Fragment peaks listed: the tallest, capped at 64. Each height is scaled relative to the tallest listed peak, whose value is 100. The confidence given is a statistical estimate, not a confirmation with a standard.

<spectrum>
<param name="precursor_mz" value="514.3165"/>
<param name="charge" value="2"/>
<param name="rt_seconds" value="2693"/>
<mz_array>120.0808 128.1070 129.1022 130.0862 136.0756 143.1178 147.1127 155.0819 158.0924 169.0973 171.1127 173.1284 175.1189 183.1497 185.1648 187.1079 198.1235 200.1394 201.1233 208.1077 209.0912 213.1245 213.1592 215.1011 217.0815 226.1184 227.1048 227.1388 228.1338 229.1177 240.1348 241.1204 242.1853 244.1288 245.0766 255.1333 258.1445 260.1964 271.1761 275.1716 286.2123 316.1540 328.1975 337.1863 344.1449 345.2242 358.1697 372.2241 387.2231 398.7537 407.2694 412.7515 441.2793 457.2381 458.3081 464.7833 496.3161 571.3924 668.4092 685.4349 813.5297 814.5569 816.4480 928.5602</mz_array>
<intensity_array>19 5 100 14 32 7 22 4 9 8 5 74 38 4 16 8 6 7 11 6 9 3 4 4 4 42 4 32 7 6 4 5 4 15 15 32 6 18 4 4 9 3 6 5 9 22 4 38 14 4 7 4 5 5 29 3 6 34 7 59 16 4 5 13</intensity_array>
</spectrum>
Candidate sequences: {"VDKNLLGIR": "very strong"}
Mods: none | Chemical formula: C45H82N14O13 | Calculated mass: 1026.6186 Da | Error: -0.1 ppm | Intensity explained: 30% | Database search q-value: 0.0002 | Protein's organism: Treponema denticola | Measured neutral mass: 1026.618 Da
Interpreted peaks:
158.0924: y_1-NH3
175.1189: y_1
187.1079: a_2
215.1011: b_2
271.1761: y_2-NH3
328.1975: y_3-NH3
345.2242: y_3
358.1697: int. DKN
398.7537: y_7-NH3++
407.2694: y_7++
441.2793: y_4-NH3
457.2381: b_4
458.3081: y_4
464.7833: y_8++
571.3924: y_5
668.4092: y_6-NH3
685.4349: y_6
813.5297: y_7
928.5602: y_8

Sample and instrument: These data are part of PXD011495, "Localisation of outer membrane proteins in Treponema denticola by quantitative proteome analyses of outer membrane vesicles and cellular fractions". The sample is from Treponema denticola ATCC 35405. Experimental condition: strain: ATCC 35405. Cleavage enzyme: trypsin. The data come from Q Exactive.